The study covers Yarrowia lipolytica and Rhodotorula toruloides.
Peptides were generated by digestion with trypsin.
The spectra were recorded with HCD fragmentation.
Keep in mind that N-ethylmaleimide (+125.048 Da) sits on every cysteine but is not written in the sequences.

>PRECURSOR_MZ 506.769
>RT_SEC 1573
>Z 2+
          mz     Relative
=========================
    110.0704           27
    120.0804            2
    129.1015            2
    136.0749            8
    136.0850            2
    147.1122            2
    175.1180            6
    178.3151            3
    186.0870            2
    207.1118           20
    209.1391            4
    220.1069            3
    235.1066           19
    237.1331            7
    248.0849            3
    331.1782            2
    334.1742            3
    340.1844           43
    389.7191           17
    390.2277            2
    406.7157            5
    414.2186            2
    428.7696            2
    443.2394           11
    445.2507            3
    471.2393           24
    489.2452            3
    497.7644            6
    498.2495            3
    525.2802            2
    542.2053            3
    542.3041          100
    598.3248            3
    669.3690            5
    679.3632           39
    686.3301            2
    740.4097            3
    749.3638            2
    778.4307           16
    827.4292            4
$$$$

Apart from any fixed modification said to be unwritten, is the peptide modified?
No reportable modification.

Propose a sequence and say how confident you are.
AYVHPNGVR
Est. probability: 0.99
Could also be: nothing close

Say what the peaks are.
110.0704 H immonium
136.0749 Y immonium
175.1180 y1
207.1118 a2
209.1391 int VH-CO
235.1066 b2
237.1331 int VH
334.1742 b3
340.1844 y6^2+
389.7191 y7^2+
443.2394 a4
445.2507 y4
471.2393 b4
497.7644 p-H2O^2+
525.2802 y5-NH3
542.3041 y5
679.3632 y6
778.4307 y7

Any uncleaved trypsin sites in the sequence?
No.

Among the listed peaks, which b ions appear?
b2, b3 and b4.